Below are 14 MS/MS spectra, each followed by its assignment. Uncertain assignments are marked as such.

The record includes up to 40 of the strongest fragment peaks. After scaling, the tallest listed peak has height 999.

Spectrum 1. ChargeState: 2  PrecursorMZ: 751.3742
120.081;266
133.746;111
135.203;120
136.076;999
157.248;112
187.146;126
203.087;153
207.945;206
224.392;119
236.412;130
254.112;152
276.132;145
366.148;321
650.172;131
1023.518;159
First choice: MAYIVFQLMEEK - high, 90%
Mods: none; Monoisotopic mass: 1500.7357 Da; Intensity explained: 63%; Cleavages seen: 3 of 11; Organism: Bacillus subtilis; Neutral mass: 1500.734 Da
Matched peaks:
* 1023.518 = y8
* 203.087 = b2
* 366.148 = b3
* 276.132 = internal-FQ
* 120.081 = Imm-F
* 136.076 = Imm-Y

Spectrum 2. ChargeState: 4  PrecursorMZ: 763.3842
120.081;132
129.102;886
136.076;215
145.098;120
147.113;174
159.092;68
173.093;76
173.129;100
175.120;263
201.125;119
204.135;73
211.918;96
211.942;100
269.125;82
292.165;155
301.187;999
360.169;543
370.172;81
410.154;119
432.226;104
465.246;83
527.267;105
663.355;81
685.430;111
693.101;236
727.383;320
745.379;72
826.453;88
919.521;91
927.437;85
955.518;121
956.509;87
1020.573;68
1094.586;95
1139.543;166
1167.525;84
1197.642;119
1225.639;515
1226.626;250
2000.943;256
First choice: YKPGNTLYLFMDGRNEPVEVTVNTHR - high, 90%
Mods: none; Monoisotopic mass: 3049.5080 Da; Intensity explained: 25%; Cleavages seen: 7 of 25; Organism: Bacillus subtilis; Neutral mass: 3049.508 Da
Matched peaks:
* 175.120 = y1
* 527.267 = y4
* 727.383 = y6
* 826.453 = y7
* 927.437 = y16++
* 2000.943 = y17
* 292.165 = b2
* 1197.642 = b10
* 269.125 = internal-PGN
* 370.172 = internal-PGNT
* 120.081 = Imm-F
* 136.076 = Imm-Y

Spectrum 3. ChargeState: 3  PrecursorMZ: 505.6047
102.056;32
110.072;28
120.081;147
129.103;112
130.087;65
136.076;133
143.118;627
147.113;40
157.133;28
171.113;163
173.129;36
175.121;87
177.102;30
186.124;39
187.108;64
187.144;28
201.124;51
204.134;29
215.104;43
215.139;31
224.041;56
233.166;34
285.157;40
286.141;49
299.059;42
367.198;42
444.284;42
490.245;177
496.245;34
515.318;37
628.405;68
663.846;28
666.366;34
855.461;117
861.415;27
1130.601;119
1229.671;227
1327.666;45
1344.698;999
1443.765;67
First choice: AVDVIREIEPMSR - very high, 99%
Mods: none; Monoisotopic mass: 1513.7923 Da; Intensity explained: 68%; Cleavages seen: 7 of 12; Organism: Bacillus subtilis; Neutral mass: 1513.792 Da
Matched peaks:
* 175.121 = y1
* 490.245 = y4
* 861.415 = y7
* 1130.601 = y9
* 1229.671 = y10
* 1344.698 = y11
* 1443.765 = y12
* 171.113 = b2
* 286.141 = b3
* 1327.666 = y11-NH3
* 663.846 = y11-H2O++
* 367.198 = b4-H2O
* 143.118 = a2
* 187.108 = internal-VD-CO
* 215.104 = internal-VD
* 102.056 = Imm-E

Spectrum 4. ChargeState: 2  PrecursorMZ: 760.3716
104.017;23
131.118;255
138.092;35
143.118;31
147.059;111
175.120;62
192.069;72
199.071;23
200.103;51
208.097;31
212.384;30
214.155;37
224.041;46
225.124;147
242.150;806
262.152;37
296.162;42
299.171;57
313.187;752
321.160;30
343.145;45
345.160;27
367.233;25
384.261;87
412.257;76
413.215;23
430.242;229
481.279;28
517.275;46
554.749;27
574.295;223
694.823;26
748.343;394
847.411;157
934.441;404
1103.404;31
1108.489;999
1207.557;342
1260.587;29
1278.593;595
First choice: LQAVC[+71.0371]SVC[+71.0371]GSPASR - high, 90%
Organism: Bacillus subtilis; Neutral mass: 1518.729 Da
Matched peaks:
* 175.120 = y1
* 262.152 = y2
* 430.242 = y4
* 517.275 = y5
* 574.295 = y6
* 748.343 = y7
* 847.411 = y8
* 934.441 = y9
* 1108.489 = y10
* 554.749 = y10++
* 1207.557 = y11
* 1278.593 = y12
* 242.150 = b2
* 313.187 = b3
* 412.257 = b4
* 413.215 = y4-NH3
* 1260.587 = y12-H2O
* 694.823 = y13-H2O++
* 225.124 = b2-NH3
* 296.162 = b3-NH3
* 214.155 = a2
* 384.261 = a4
* 200.103 = internal-QA
* 299.171 = internal-QAV
* 345.160 = internal-AVC[+71.0371]

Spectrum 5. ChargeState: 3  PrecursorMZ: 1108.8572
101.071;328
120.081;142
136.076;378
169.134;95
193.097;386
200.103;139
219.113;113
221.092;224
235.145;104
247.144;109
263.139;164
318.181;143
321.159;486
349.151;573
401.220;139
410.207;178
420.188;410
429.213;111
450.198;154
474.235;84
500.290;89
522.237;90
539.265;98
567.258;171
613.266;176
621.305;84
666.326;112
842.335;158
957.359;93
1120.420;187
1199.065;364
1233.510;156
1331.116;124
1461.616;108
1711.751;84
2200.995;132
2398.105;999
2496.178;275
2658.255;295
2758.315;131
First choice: GYQAFVYVPVGFVADHLEVLYDNDYEC[+71.0371]K - high, 90%
Organism: Bacillus subtilis; Neutral mass: 3323.550 Da
Matched peaks:
* 321.159 = y2
* 450.198 = y3
* 613.266 = y4
* 842.335 = y6
* 957.359 = y7
* 1120.420 = y8
* 1233.510 = y9
* 1461.616 = y11
* 1711.751 = y13
* 2200.995 = y18
* 1199.065 = y20++
* 2496.178 = y21
* 2758.315 = y23
* 221.092 = b2
* 349.151 = b3
* 420.188 = b4
* 567.258 = b5
* 666.326 = b6
* 193.097 = a2
* 539.265 = a5
* 200.103 = internal-QA
* 219.113 = internal-AF
* 235.145 = internal-VY-CO
* 247.144 = internal-FV
* 263.139 = internal-VY
* 318.181 = internal-AFV
* 401.220 = internal-PVGF
* 410.207 = internal-FVY
* 500.290 = internal-PVGFV
* 101.071 = Imm-Q
* 120.081 = Imm-F
* 136.076 = Imm-Y

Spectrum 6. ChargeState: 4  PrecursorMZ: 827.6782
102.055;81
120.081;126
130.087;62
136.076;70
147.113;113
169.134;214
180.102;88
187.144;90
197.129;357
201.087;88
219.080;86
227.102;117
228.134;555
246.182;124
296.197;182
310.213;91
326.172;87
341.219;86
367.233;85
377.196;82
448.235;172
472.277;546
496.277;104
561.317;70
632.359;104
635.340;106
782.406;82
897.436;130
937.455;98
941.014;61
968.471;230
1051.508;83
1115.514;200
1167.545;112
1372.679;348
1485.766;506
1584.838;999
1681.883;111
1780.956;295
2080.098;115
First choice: TINIHRPFMFDLVPVVAEIM[+15.9949]ADFYPEVK - very high, 99%
Mods: oxidation on M20; Monoisotopic mass: 3306.6821 Da; Intensity explained: 87%; Cleavages seen: 14 of 27; Organism: Bacillus subtilis; Neutral mass: 3306.684 Da
Matched peaks:
* 147.113 = y1
* 246.182 = y2
* 472.277 = y4
* 635.340 = y5
* 782.406 = y6
* 897.436 = y7
* 968.471 = y8
* 1115.514 = y9
* 1372.679 = b11
* 1485.766 = b12
* 1584.838 = b13
* 1681.883 = b14
* 1780.956 = b15
* 2080.098 = b18
* 130.087 = y1-NH3
* 1051.508 = y9-CH4SO
* 197.129 = b2-H2O
* 561.317 = b5-H2O
* 187.144 = a2
* 201.087 = internal-AE
* 219.080 = internal-M[+15.9949]A
* 227.102 = internal-PE
* 228.134 = internal-IN
* 296.197 = internal-VPV
* 310.213 = internal-LVP
* 326.172 = internal-PEV
* 341.219 = internal-INI
* 367.233 = internal-PVVA
* 496.277 = internal-PVVAE
* 102.055 = Imm-E
* 120.081 = Imm-F
* 136.076 = Imm-Y

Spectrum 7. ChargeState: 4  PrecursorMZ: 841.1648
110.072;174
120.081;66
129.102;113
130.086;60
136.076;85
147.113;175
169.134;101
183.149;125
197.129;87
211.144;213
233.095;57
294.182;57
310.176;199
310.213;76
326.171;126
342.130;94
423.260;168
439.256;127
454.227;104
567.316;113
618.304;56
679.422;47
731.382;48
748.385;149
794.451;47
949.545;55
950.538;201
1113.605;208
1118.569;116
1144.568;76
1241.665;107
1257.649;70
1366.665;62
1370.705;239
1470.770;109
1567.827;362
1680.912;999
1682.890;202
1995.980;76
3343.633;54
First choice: EMASHVDRPVIMPMSNPTHLAEAVPEDLFK - low, 60%
Neutral mass: 3360.630 Da
Matched peaks:
* 147.113 = y1
* 294.182 = y2
* 326.171 = y5++
* 748.385 = y6
* 1118.569 = y10
* 1995.980 = y18
* 1366.665 = b12
* 129.102 = y1-H2O
* 130.086 = y1-NH3
* 233.095 = a2
* 310.213 = internal-PVI
* 342.130 = internal-PED
* 110.072 = Imm-H
* 120.081 = Imm-F

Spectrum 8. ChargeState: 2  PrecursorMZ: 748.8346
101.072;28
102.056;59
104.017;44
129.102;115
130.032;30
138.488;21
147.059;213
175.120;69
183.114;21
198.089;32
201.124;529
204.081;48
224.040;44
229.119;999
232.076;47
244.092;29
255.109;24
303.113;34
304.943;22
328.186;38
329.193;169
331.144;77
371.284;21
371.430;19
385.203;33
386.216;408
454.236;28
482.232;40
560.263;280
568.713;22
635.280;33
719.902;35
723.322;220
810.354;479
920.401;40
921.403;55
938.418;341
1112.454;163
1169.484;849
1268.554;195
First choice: VEVGC[+71.0371]QSYC[+71.0371]GPGR - high, 90%
Organism: Bacillus subtilis; Neutral mass: 1495.655 Da
Matched peaks:
* 175.120 = y1
* 329.193 = y3
* 386.216 = y4
* 560.263 = y5
* 723.322 = y6
* 810.354 = y7
* 938.418 = y8
* 1112.454 = y9
* 1169.484 = y10
* 1268.554 = y11
* 229.119 = b2
* 328.186 = b3
* 385.203 = b4
* 920.401 = y8-H2O
* 921.403 = y8-NH3
* 201.124 = a2
* 204.081 = internal-GC[+71.0371]-CO
* 232.076 = internal-GC[+71.0371]
* 303.113 = internal-C[+71.0371]Q
* 331.144 = internal-VGC[+71.0371]
* 101.072 = Imm-Q
* 102.056 = Imm-E

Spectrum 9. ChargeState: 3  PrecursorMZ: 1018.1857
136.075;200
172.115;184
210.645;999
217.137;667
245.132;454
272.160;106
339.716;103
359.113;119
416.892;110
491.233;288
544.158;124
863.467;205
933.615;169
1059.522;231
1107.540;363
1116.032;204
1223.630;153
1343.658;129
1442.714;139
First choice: MIYTVTLNPSVDYIVHVEDFTVGGLNR - low, 60%
Neutral mass: 3051.535 Da
Matched peaks:
* 863.467 = y8
* 1107.540 = y10
* 1343.658 = y12
* 1442.714 = y13
* 1116.032 = y20++
* 245.132 = b2
* 491.233 = b4-H2O
* 217.137 = a2
* 136.075 = Imm-Y

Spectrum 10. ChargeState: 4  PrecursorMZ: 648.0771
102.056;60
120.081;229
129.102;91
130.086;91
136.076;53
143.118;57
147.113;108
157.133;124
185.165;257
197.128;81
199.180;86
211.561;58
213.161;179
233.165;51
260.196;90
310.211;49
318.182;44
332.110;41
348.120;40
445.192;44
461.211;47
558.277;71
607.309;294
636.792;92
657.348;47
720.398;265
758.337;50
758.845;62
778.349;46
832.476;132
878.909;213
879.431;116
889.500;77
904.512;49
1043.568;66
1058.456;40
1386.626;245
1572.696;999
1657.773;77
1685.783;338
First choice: TEEERFHETLNEGLAILSEMIK - very high, 99%
Mods: none; Monoisotopic mass: 2588.2792 Da; Intensity explained: 66%; Cleavages seen: 11 of 21; Organism: Bacillus subtilis; Neutral mass: 2588.279 Da
Matched peaks:
* 147.113 = y1
* 260.196 = y2
* 607.309 = y5
* 720.398 = y6
* 904.512 = y8
* 1058.456 = b8
* 636.792 = b10++
* 1386.626 = b11
* 758.337 = b12++
* 1572.696 = b13
* 1685.783 = b14
* 878.909 = b15++
* 129.102 = y1-H2O
* 130.086 = y1-NH3
* 778.349 = b13-NH3++
* 1657.773 = a14
* 348.120 = internal-SEM
* 102.056 = Imm-E
* 120.081 = Imm-F

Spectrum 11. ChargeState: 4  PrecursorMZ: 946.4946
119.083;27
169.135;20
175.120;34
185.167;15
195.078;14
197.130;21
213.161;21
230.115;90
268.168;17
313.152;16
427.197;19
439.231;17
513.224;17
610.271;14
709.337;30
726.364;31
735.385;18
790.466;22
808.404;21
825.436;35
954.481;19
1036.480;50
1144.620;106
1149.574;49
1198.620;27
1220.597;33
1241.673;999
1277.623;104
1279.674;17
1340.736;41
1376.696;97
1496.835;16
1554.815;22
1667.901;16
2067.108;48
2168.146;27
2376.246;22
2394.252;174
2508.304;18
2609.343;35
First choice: LAFQQFGEDIAGVIVEPVAGNMGVVPPQEGFLQGLR - high, 90%
Mods: none; Monoisotopic mass: 3781.9502 Da; Intensity explained: 69%; Cleavages seen: 12 of 35; Organism: Bacillus subtilis; Neutral mass: 3781.949 Da
Matched peaks:
* 175.120 = y1
* 790.466 = y7
* 1144.620 = y10
* 1241.673 = y11
* 1340.736 = y12
* 1496.835 = y14
* 735.385 = b6
* 1036.480 = b9
* 1149.574 = b10
* 1220.597 = b11
* 1277.623 = b12
* 1376.696 = b13
* 169.135 = internal-PV-CO
* 185.167 = internal-VI-CO
* 197.130 = internal-PV
* 213.161 = internal-VI
* 268.168 = internal-PVA
* 439.231 = internal-PVAGN

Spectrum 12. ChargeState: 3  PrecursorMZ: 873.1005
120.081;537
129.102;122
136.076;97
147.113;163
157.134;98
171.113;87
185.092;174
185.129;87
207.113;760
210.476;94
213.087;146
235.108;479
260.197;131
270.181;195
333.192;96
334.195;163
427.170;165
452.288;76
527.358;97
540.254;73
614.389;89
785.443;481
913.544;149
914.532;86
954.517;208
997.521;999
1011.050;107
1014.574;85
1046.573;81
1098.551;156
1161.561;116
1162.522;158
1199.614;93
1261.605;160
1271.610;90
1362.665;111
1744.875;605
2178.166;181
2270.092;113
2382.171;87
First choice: SFLGTNGVHTEAGFTTPDPDEALLK - high, 90%
Mods: none; Monoisotopic mass: 2616.2708 Da; Intensity explained: 57%; Cleavages seen: 8 of 24; Organism: Bacillus subtilis; Neutral mass: 2616.280 Da
Matched peaks:
* 147.113 = y1
* 260.197 = y2
* 785.443 = y7
* 997.521 = y9
* 1199.614 = y11
* 2270.092 = y22
* 235.108 = b2
* 1271.610 = b13
* 129.102 = y1-H2O
* 207.113 = a2
* 157.134 = internal-AL-CO
* 171.113 = internal-LG
* 185.092 = internal-PD-CO
* 185.129 = internal-AL
* 213.087 = internal-PD
* 120.081 = Imm-F

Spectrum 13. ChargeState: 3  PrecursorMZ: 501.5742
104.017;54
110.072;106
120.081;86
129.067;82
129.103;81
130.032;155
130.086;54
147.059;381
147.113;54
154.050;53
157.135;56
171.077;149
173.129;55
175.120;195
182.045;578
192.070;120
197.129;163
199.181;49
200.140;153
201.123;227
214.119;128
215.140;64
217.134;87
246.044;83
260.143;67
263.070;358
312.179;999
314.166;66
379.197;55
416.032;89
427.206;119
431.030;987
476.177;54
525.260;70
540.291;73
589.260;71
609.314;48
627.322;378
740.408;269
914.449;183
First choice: DM[+15.9949]VNLC[+71.0371]LSLDHR - high, 90%
Organism: Bacillus subtilis; Neutral mass: 1501.701 Da
Matched peaks:
* 175.120 = y1
* 312.179 = y2
* 427.206 = y3
* 540.291 = y4
* 627.322 = y5
* 314.166 = y5++
* 740.408 = y6
* 914.449 = y7
* 263.070 = b2
* 476.177 = b4
* 589.260 = b5
* 609.314 = y5-H2O
* 173.129 = internal-LS-CO
* 201.123 = internal-LS
* 214.119 = internal-VN
* 110.072 = Imm-H

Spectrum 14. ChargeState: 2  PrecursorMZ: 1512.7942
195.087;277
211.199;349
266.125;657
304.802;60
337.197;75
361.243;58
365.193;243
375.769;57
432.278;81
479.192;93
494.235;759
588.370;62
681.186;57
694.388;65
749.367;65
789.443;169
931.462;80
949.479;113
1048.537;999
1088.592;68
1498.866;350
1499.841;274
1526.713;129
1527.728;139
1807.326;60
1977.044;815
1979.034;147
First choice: GHAVEPSASLVPHEDPSLLWINSGVATLK - high, 90%
Mods: none; Monoisotopic mass: 3023.5716 Da; Intensity explained: 82%; Cleavages seen: 13 of 28; Organism: Bacillus subtilis; Neutral mass: 3023.574 Da
Matched peaks:
* 361.243 = y3
* 432.278 = y4
* 588.370 = y6
* 789.443 = y8
* 1088.592 = y10
* 1498.866 = y14
* 1977.044 = y18
* 195.087 = b2
* 266.125 = b3
* 365.193 = b4
* 494.235 = b5
* 749.367 = b8
* 949.479 = b10
* 1048.537 = b11
* 1526.713 = b15
* 931.462 = b10-H2O
* 337.197 = a4
* 1527.728 = b15 isotope

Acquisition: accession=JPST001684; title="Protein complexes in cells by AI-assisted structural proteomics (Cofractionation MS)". The sample derives from Bacillus subtilis subsp. subtilis str. 168. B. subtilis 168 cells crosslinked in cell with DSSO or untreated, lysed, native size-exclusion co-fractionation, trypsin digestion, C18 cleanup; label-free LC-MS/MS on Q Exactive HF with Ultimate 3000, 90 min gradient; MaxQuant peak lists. The digest was prepared with trypsin.